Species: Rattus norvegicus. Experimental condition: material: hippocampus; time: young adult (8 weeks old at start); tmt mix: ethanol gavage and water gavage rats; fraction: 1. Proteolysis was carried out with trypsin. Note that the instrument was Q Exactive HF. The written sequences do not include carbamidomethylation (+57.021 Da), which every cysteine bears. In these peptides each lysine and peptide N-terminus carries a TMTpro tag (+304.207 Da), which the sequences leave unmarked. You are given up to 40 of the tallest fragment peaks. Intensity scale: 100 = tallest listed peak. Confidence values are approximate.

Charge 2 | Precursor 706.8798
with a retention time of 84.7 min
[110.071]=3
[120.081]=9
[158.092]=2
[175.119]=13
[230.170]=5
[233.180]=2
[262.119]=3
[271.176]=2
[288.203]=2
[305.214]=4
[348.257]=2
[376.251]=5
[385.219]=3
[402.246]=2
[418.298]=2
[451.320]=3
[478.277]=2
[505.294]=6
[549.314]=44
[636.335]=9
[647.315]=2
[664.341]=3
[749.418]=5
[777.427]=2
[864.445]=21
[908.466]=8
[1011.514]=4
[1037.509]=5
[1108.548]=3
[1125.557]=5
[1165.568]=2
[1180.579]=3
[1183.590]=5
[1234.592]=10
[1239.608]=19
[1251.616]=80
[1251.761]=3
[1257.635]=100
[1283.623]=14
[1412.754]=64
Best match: AEMIDFNIR 99%
Formula: C56[13C]7H102N14[15N]2O18S
Mass error: -0.3 ppm
Intensity explained: 46%
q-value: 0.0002
Precursor neutral mass: 1411.745 Da
Peak labels: 1412.754 p, 549.314 y4, 864.445 b5, 175.119 y1, 120.081 immonium F, 636.335 b3, 908.466 y7, 505.294 b2, 1037.509 y8, 1125.557 b7, 376.251 b1, 749.418 b4, 1011.514 b6, 305.214 whole tag, 385.219 y3-NH3, 664.341 y5, 288.203 y2, 271.176 y2-NH3, 158.092 y1-NH3, 348.257 a1, 777.427 y6, 647.315 y5-NH3, 402.246 y3